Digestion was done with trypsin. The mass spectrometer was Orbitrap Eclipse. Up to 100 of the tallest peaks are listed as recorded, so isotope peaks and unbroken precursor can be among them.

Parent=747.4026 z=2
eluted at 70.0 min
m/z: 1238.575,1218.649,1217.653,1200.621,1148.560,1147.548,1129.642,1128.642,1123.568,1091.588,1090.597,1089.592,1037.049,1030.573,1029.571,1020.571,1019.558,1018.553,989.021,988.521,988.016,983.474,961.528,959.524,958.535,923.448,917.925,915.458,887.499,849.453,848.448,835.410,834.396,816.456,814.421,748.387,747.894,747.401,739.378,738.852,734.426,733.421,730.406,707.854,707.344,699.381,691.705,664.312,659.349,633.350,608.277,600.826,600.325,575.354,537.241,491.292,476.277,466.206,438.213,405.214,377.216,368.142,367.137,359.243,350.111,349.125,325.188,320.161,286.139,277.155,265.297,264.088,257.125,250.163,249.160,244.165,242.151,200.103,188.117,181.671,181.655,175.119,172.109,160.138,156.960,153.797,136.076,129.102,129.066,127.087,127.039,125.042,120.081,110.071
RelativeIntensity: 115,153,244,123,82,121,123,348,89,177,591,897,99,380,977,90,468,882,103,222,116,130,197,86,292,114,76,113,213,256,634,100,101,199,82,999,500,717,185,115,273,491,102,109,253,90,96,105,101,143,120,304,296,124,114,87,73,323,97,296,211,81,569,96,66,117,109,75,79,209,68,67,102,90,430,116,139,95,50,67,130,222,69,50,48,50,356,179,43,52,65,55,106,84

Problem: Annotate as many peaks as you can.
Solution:
ion	m/z
y1	175.119
y3	377.216
y5	575.354
y7	733.421
y8	848.448
y9	961.528
y10	1018.553
y11	1089.592
y12	1217.653
b2	277.155
b3	405.214
y12-H2O^2	600.325
b12-H2O	1200.621
a2	249.160
precursor^2	747.401
internal-AG	129.066
internal-QA-CO	172.109
internal-QA	200.103
internal-LQ	242.151
internal-QAG	257.125
internal-GLD	286.139
Y immonium	136.076
a2 M+1	250.163
y12-H2O^2 M+1	600.826
y7 M+1	734.426
y8 M+1	849.453
y10 M+1	1019.558
y11 M+1	1090.597
y12 M+1	1218.649

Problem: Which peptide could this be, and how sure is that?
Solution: YLQAGLDGTVVTTR
Conf.: 99%